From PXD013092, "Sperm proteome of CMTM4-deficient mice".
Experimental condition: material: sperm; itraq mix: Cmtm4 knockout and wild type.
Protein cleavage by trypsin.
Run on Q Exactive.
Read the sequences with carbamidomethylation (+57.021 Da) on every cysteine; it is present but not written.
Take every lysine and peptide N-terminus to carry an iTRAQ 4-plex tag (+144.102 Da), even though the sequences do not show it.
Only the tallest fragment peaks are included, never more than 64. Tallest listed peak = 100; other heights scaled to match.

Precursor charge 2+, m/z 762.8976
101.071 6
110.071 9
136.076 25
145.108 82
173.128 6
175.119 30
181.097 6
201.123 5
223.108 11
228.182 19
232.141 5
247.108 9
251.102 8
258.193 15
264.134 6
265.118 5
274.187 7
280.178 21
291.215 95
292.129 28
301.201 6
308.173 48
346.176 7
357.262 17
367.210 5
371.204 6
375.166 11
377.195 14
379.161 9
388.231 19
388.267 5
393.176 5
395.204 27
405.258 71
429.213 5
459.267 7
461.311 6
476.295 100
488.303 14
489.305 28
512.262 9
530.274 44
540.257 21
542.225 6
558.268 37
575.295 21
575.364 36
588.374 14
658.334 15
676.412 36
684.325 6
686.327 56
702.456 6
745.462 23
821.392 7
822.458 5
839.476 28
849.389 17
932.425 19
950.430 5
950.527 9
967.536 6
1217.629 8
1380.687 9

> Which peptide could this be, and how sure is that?
YSYQYTVANK
Confidence: near certain, 99%

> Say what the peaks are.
[(101.071, "imm. Q"), (136.076, "imm. Y"), (145.108, "cleaved tag"), (173.128, "TV-CO internal"), (201.123, "TV internal"), (223.108, "SY-CO internal"), (247.108, "YT-H2O internal"), (251.102, "SY internal"), (264.134, "YQ-CO internal"), (265.118, "YT internal"), (274.187, "y1-NH3"), (280.178, "a1"), (291.215, "y1"), (292.129, "YQ internal"), (308.173, "b1"), (367.210, "a2"), (375.166, "QYT-H2O internal"), (377.195, "b2-H2O"), (379.161, "SYQ internal"), (388.231, "y2-NH3"), (393.176, "QYT internal"), (395.204, "b2"), (405.258, "y2"), (459.267, "y3-NH3"), (476.295, "y3"), (530.274, "a3"), (540.257, "b3-H2O"), (542.225, "SYQY internal"), (558.268, "b3"), (575.364, "y4"), (658.334, "a4"), (676.412, "y5"), (686.327, "b4"), (821.392, "a5"), (839.476, "y6"), (849.389, "b5"), (932.425, "b6-H2O"), (950.430, "b6"), (967.536, "y7"), (1217.629, "y9")]

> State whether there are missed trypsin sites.
The peptide contains none.

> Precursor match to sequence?
The m/z should be 762.9005 in theory, so the error is -3.8 ppm.

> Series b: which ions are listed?
b1, b2, b3, b4, b5 and b6.

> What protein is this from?
Endoplasmic reticulum-Golgi intermediate compartment protein 1 (Ergic1, Q9DC16), residues 205 to 214.